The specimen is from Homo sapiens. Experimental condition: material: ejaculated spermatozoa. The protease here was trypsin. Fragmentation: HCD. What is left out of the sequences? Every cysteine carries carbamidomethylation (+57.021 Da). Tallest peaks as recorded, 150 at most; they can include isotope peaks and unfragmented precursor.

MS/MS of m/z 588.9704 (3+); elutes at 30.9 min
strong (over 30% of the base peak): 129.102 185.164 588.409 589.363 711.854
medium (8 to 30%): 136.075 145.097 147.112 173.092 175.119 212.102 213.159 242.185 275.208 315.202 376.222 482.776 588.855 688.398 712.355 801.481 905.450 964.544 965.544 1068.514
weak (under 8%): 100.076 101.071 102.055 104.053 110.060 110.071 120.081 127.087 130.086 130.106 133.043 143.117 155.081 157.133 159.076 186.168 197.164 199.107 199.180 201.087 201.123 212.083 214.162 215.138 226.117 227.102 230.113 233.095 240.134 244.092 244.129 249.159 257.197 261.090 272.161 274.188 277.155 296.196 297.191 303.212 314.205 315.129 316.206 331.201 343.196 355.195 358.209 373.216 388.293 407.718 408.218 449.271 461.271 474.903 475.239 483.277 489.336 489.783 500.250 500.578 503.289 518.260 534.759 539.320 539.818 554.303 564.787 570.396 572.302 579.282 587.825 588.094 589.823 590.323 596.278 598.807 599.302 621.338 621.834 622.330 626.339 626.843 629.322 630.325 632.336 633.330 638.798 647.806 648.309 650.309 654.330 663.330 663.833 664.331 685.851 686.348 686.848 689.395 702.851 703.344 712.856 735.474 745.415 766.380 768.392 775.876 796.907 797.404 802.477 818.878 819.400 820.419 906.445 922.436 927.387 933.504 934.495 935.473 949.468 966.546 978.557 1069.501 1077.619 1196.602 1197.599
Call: ATGLPEKYCIEAERK
How sure: almost certain, 99%
Alternative assignments: none found
Mods: only the fixed ones; Monoisotopic mass: 1763.8876 Da; Matched intensity: 32%; Bonds covered: 12 of 14
Annotation:
102.06	E immonium
129.10	y1-H2O
130.09	y1-NH3
130.11	y1-H2O isotope
133.04	C(cam) immonium
136.08	Y immonium
145.10	a2
147.11	y1
155.08	b2-H2O
173.09	b2
212.10	b3-H2O
230.11	b3
272.16	int(TGL)
303.21	y2
315.20	a4
316.21	a4 isotope
343.20	b4
355.20	int(PEK)
373.22	y6 2+
503.29	y4
518.26	int(PEKY)
534.76	y8 2+
598.81	y9 2+
632.34	y5
654.33	y10-H2O 2+
663.33	y10 2+
663.83	y10 2+ isotope
664.33	y10 2+ 2nd isotope
702.85	y11-H2O 2+
703.34	y11-NH3 2+
711.85	y11 2+
712.36	y11 2+ isotope
712.86	y11 2+ 2nd isotope
745.42	y6
768.39	y12 2+
796.91	y13 2+
797.40	y13 2+ isotope
905.45	y7
1068.51	y8
1196.60	y9
1197.60	y9 isotope